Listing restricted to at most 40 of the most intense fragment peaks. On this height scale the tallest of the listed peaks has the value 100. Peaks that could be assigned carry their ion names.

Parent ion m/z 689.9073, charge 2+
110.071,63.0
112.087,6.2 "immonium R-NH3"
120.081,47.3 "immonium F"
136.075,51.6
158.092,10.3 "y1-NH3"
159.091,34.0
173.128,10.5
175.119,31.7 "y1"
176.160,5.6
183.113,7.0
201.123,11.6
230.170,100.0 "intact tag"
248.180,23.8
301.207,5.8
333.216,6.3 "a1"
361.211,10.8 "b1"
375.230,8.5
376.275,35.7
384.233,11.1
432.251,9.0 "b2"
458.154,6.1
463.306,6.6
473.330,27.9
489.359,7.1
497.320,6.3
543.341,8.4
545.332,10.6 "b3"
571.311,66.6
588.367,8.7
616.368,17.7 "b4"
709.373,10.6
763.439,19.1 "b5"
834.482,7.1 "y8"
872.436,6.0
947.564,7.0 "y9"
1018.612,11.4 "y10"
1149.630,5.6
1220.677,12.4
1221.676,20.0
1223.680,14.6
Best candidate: [TMT6plex]-MALAFLSLGAR
Est. probability: 99%
Close rivals: none
Mass error: -0.4 ppm
Precursor neutral mass: 1377.800 Da
Cleavage: one end was not made by the enzyme
Residues whose order the peaks leave open: L6-A10

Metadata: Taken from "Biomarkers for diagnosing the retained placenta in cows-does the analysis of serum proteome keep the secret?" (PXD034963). Origin (species): Bos taurus. Conditions of this sample: material: serum; time: 12-24 h after calving; mixed groups: retained placenta and physiologic puerperium samples plus pooled internal standard. The enzyme used for digestion was trypsin. Note that the instrument was Q Exactive.